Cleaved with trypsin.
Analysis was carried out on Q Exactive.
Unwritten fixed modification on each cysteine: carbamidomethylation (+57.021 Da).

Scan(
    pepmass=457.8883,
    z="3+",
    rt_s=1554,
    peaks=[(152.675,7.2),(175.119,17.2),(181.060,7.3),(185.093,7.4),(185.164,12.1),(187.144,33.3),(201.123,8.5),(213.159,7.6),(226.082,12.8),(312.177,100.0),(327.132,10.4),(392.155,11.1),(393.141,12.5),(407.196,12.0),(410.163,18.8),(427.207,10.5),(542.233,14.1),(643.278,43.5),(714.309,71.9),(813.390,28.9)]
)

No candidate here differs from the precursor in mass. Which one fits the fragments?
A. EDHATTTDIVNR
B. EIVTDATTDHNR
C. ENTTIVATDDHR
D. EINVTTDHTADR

Choice C, ENTTIVATDDHR.

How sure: confident, 99%
Identified fragments: y1+ (175.119) | y2+ (312.177) | y3+ (427.207) | y4+ (542.233) | y5+ (643.278) | y6+ (714.309) | y7+ (813.390) | y7++ (407.196) | b2-H2O+ (226.082) | b3-H2O+ (327.132) | int IV-CO (185.164) | int IV (213.159)